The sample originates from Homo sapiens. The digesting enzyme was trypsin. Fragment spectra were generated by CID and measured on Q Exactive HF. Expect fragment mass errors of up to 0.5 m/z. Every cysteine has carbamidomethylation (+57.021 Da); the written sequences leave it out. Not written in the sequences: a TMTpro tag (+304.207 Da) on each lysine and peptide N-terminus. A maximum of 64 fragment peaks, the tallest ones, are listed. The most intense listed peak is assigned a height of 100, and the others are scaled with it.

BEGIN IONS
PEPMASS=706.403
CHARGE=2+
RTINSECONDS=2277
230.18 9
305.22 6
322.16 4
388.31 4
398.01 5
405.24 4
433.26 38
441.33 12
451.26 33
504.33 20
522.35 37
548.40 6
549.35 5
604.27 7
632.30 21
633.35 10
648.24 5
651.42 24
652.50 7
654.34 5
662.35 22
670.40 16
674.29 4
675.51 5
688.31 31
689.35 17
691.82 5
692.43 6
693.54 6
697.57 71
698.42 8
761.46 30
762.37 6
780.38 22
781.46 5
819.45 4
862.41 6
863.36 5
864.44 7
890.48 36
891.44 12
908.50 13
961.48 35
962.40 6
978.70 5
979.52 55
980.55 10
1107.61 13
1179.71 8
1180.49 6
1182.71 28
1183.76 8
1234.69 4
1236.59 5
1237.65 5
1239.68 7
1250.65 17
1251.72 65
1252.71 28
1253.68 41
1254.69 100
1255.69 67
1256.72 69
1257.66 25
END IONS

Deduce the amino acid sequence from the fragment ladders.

With a charge of 2+, the precursor at m/z 706.403 amounts to 1410.791 Da as a neutral molecule.

y ions read from the C-terminal end; the starting point is water plus a proton (19.018):
y1 451.26: +432.24 = K(+304.21)
y2 522.35: +71.09 = A
y3 651.42: +129.07 = E
y4 780.38: +128.96 = E
y5 908.50: +128.12 = Q
y6 979.52: +71.02 = A
From: last y ion; to: whole peptide (MH+); difference: 432.28 = Q with the terminal +304.21

The b-ion series, read from the N-terminus, with a start of 1.007 (one proton):
b1 433.26: +432.25 = Q with the terminal +304.21
b2 504.33: +71.07 = A
b3 632.30: +127.97 = Q
b4 761.46: +129.16 = E
b5 890.48: +129.02 = E
b6 961.48: +71.00 = A
Beyond the last b ion, up to the whole peptide (MH+, less water): 432.31 = K(+304.21)

The peptide matched here is QAQEEAK; its mass is calculated as 1410.796 Da.

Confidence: 99%
Peak assignments:
  405.24 a1+
  433.26 b1+
  451.26 y1+
  504.33 b2+
  522.35 y2+
  604.27 a3+
  632.30 b3+
  651.42 y3+
  652.50 y3+ M+1
  697.57 prec-H2O++
  761.46 b4+
  780.38 y4+
  781.46 y4+ M+1
  862.41 a5+
  890.48 b5+
  908.50 y5+
  961.48 b6+
  979.52 y6+
  980.55 y6+ M+1